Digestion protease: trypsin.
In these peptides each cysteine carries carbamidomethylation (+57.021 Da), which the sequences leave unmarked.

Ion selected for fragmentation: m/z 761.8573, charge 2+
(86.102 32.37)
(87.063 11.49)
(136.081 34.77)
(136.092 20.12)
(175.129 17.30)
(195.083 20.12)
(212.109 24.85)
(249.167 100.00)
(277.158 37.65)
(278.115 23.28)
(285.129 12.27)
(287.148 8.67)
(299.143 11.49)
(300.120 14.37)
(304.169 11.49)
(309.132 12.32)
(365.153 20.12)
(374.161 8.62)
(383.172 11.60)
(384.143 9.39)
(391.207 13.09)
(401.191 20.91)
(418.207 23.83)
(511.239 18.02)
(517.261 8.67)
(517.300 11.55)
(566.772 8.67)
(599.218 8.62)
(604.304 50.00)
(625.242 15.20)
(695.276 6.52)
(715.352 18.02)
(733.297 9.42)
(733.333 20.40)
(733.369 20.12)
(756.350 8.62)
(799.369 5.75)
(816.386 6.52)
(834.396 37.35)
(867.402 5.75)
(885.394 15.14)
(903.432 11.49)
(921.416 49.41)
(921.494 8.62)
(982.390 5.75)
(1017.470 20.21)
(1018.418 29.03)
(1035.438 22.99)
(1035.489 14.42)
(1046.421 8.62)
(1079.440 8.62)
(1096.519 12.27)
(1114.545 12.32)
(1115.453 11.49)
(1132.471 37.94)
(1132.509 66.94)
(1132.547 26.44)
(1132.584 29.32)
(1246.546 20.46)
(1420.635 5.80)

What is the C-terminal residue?
R = arginine.

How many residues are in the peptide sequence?
Number of residues: 13.

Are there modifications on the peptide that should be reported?
No, there is none to report.

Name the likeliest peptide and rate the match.
IYNPNSTESVNER
Match probability: 0.99
Other candidates: none

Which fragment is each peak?
418.207: y3 +NER
604.304: y5 +SV
834.396: y7 +TE
921.416: y8 +S
1035.489: y9 +N
1132.509: y10 +P
566.772: y10^2
1246.546: y11 +N
277.158: b2 +IY
816.386: y7-18
903.432: y8-18
1017.470: y9-18

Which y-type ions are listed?
y3, y5, y7, y8, y9, y10 and y11.

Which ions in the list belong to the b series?
b2.